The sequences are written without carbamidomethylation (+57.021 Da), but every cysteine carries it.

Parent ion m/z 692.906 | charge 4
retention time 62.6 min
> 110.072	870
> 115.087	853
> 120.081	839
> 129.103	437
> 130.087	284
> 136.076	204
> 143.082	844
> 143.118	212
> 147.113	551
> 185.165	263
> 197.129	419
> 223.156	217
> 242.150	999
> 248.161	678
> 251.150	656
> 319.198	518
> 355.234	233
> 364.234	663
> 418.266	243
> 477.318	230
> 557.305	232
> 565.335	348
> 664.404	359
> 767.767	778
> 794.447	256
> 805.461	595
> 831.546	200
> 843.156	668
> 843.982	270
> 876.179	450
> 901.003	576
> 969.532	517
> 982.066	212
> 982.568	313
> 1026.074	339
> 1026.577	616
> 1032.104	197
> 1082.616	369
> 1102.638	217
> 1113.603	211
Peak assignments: {"y1 +K": 147.113, "y2 +T": 248.161, "y3 +A": 319.198, "y4 +V": 418.266, "y5 +F": 565.335, "y6 +V": 664.404, "y14^2": 794.447, "y15^2 +V": 843.982, "y16^2 +N": 901.003, "y17^2 +H": 969.532, "y18^2 +L": 1026.074, "y19^2 +L": 1082.616, "y20^3 +H": 767.767, "y21^3 +L": 805.461, "y22^3 +L": 843.156, "y23^3 +V": 876.179, "b2 +AA": 143.082, "b3 +V": 242.150, "b4 +L": 355.234, "b8": 831.546, "b20^2": 1102.638, "y1-H2O": 129.103, "y1-NH3": 130.087, "a2": 115.087, "internal-LH-CO": 223.156, "internal-LH": 251.150, "internal-LLH": 364.234, "internal-LLHL": 477.318, "immonium H": 110.072, "immonium F": 120.081, "y18^2 isotope": 1026.577}
Top candidate: AAVLLHLLHNVVRPQDQTVVFVATK
Match confidence: very high, 99%
Other candidates: none close
Elemental formula: C127H210N36O33; Theoretical neutral mass: 2767.5861 Da; Backbone bonds with an ion: 16 of 24; Protein match: ATP-dependent RNA helicase DDX54 (DDX54, Q8TDD1); Location: 324-348; Species: Homo sapiens; Measured neutral mass: 2767.595 Da; Order taken from the database: V12-V19

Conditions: Organism of origin: Homo sapiens. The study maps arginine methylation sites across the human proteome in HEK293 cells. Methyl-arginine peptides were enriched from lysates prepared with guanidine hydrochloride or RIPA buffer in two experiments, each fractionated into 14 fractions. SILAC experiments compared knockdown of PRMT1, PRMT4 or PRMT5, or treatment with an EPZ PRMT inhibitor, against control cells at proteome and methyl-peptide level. Sample conditions: strain: HEK293; material: cells; method: SILAC labelling; fraction: 11. The protease here was trypsin. These are HCD spectra.